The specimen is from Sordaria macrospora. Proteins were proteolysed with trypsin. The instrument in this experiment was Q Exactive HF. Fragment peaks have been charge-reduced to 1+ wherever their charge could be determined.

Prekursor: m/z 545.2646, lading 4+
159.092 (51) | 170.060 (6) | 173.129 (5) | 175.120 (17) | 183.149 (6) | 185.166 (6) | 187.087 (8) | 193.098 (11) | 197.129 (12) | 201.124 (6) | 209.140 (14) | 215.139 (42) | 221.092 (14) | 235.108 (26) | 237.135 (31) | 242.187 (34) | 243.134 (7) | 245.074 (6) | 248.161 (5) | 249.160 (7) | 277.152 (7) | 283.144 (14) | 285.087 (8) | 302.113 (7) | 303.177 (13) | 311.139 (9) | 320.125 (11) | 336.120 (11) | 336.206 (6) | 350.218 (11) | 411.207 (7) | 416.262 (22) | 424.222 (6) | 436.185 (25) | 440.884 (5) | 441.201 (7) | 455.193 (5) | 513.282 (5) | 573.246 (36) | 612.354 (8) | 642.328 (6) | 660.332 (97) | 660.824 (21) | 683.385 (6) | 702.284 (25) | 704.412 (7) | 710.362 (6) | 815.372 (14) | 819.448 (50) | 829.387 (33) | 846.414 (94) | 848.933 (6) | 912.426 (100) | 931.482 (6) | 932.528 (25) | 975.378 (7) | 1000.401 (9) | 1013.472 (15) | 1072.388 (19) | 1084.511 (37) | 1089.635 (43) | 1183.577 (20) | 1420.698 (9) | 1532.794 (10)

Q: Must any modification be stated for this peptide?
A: Yes: carbamidomethylation on C16.

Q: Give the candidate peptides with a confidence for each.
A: YGDFYLVHVATPLEHC[Carbamidomethyl]EK
Posterior probability: 99%
Other candidates: none

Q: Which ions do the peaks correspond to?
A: 912.43: y7, 1084.51: y9, 573.25: y4, 702.28: y5, 436.19: y3, 660.82: y11++, 1183.58: y10, 1013.47: y8, 815.37: y6, 221.09: b2, 320.13: int(GDF), 336.12: b3, 193.10: a2, 350.22: int(LVH), 1532.79: y13, 424.22: int(FYL), 336.21: int(VHV), 710.36: y12++, 513.28: int(YLVH), 440.88: y11+++

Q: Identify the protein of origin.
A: Sulfate adenylyltransferase (MET3, A0A8S8ZFK8), residues 494 to 511.